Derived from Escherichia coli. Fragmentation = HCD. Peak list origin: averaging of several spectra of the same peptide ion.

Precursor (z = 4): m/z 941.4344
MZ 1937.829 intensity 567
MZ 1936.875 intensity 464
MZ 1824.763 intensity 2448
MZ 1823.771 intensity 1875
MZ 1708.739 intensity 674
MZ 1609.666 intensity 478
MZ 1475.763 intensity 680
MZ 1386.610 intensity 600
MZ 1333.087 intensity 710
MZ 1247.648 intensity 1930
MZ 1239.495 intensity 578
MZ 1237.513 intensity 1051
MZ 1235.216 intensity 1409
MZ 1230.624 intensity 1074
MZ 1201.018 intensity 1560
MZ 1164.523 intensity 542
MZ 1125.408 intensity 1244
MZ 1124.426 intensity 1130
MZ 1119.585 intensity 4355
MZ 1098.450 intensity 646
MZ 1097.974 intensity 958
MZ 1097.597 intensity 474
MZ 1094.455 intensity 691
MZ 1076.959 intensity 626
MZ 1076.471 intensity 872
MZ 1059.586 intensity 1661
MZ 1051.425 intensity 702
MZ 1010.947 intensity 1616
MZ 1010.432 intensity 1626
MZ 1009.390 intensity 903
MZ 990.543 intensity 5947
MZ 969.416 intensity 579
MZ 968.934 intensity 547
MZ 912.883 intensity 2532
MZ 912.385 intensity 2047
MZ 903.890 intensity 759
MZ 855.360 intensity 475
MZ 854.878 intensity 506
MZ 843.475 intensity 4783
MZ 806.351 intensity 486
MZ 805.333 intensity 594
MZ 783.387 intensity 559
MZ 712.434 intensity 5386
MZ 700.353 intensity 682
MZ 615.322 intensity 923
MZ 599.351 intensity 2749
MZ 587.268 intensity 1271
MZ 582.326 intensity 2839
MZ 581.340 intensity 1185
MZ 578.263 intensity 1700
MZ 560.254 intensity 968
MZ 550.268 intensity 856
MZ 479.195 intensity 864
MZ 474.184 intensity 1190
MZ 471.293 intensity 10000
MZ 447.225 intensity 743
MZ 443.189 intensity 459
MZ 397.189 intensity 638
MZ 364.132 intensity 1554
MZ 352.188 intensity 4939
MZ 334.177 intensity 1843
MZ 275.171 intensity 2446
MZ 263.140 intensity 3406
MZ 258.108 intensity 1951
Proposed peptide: YSMPVPMMNIIN(deam)GGEHADN(deam)N(deam)VDIQEFMIQPVGAK
Confidence: highly likely
Elemental formula: C163H252N40O54S4 | Explained intensity: 54% | Protein's organism: Escherichia coli
Assigned peaks:
ion	m/z
y5	471.29
y9	990.54
y7	712.43
y8	843.48
y10	1119.59
y6-NH3	582.33
y6	599.35
y3	275.17
internal QE	258.11
y11	1247.65
b5	578.26
b3-H2O	364.13
internal PMMNI	587.27
internal PMMN	474.18
y11-NH3	1230.62
b5-H2O	560.25
y11-H2O^2	615.32
b4	479.20
a5	550.27
internal PMMNII	700.35
y13	1475.76
b10	1164.52
b7	806.35